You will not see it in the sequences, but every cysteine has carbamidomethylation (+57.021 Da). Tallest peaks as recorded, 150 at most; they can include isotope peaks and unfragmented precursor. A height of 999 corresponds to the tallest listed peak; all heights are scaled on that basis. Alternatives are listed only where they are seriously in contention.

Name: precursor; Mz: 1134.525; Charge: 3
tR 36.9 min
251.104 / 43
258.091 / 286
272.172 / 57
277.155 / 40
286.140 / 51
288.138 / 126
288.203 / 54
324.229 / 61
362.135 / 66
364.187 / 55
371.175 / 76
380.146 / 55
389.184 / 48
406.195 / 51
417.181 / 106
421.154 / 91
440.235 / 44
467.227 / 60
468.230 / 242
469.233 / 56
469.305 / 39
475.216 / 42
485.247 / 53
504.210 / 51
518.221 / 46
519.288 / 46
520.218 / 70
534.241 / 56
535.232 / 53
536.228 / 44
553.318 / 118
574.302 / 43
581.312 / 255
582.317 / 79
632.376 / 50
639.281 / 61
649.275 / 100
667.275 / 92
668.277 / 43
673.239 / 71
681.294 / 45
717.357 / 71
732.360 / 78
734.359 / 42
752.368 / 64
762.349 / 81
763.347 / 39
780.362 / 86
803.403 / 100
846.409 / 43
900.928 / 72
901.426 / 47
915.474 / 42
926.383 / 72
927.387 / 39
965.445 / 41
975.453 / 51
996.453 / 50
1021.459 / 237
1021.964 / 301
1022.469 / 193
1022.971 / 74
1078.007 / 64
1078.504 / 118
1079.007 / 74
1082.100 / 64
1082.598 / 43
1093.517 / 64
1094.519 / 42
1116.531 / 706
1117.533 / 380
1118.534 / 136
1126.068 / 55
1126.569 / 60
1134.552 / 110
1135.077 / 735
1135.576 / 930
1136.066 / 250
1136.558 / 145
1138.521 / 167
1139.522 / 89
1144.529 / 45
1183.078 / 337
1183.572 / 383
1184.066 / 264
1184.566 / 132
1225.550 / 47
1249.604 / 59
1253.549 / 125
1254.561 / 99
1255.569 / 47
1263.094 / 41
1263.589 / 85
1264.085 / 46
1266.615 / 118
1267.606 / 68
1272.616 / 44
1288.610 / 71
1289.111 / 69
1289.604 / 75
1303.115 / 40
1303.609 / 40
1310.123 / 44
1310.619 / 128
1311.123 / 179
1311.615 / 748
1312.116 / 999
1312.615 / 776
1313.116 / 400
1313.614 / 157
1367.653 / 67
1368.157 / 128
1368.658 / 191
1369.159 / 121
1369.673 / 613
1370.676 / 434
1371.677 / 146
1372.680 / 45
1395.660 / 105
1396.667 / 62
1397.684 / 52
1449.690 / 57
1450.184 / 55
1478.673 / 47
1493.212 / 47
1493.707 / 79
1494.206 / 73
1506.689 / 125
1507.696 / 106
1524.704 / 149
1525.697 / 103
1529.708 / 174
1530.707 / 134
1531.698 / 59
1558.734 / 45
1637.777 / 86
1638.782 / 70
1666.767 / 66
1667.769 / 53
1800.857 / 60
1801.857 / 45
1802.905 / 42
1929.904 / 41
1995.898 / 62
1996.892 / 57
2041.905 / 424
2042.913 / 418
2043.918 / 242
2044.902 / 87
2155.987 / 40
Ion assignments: y_2+ +PR (272.172); y_6+ (574.302); y_8+ +SA (732.360); y_9+ +A (803.403); y_12+ +PSE (1116.531); y_14+ +GV (1272.616); y_15+ +P (1369.673); y_16+ +C (1529.708); y_17+ +H (1666.767); y_20+ +PS[Formyl]Y (2041.905); y_20++ (1021.459); y_21++ +L (1078.007); y_23++ +PL (1183.078); y_24++ +C (1263.094); y_25++ +P (1311.615); y_26++ +L (1368.157); y_27++ +Y (1449.690); y_28++ +S (1493.212); b_3+ +MGV (288.138); b_4+ +E (417.181); b_5+ +S (504.210); b_6+ +Y (667.275); b_7+ +L (780.362); y_25-NH3++ (1303.115); b_6-H2O+ (649.275); b_7-H2O+ (762.349); a_4+ (389.184); a_6+ (639.281); a_7+ (752.368); SY internal (251.104); PC internal (258.091); YL internal (277.155); GVE internal (286.140); PLL internal (324.229); ESY-H2O internal (362.135); SYL internal (364.187); LPC internal (371.175); ESY internal (380.146); LPCP internal (468.230); YLPC internal (534.241); PCPLL internal (581.312); PS[Formyl]YHC internal (673.239); LPCP internal 13C (469.233); PCPLL internal 13C (582.317); b_6+ 13C (668.277); b_7-H2O+ 13C (763.347); y_20++ 13C (1021.964); y_20++ 13C2 (1022.469); y_20++ 13C3 (1022.971); y_21++ 13C (1078.504); y_21++ 13C2 (1079.007); y_12+ 13C (1117.533); y_12+ 13C2 (1118.534); y_23++ 13C (1183.572); y_23++ 13C2 (1184.066); y_23++ 13C3 (1184.566); y_24++ 13C (1263.589); y_24++ 13C2 (1264.085); y_25-NH3++ 13C (1303.609); y_25++ 13C (1312.116); y_25++ 13C2 (1312.615); y_25++ 13C3 (1313.116); y_26++ 13C (1368.658); y_26++ 13C2 (1369.159); y_15+ 13C (1370.676); y_15+ 13C2 (1371.677); y_15+ 13C3 (1372.680); y_27++ 13C (1450.184); y_28++ 13C (1493.707); y_28++ 13C2 (1494.206); y_16+ 13C (1530.707); y_16+ 13C2 (1531.698); y_17+ 13C (1667.769); y_20+ 13C (2042.913); y_20+ 13C2 (2043.918)
Proposed sequence: MGVESYLPCPLLPS[Formyl]YHCPGVPSEASAGSGTPR (0.85)
Mods: formylation on S14 | Calculated mass: 3400.5526 Da | Matched intensity: 65% | Measured neutral mass: 3400.553 Da

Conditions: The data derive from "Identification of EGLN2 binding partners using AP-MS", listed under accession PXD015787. Species: Homo sapiens. The study seeks substrates of the prolyl hydroxylase EglN2 in triple negative breast cancer by trapping enzyme-substrate complexes with DMOG (plus hypoxia) treatment. GST-control or GST-EglN2 pull-downs from HIF-1α-depleted breast cancer cells, under normoxia or hypoxia + DMOG, were analysed by LC-MS/MS to find binding partners. GST pull-down from cell lysates; proteins reduced, alkylated and trypsin-digested overnight; peptides desalted and analysed by nanoLC-MS/MS on Easy nLC 1000 coupled to Q Exactive HF. The sample: material: cell lysate GST pull-down; extract: GST affinity purification, tryptic peptides. Digest: trypsin. Tandem mass spectra were obtained by HCD.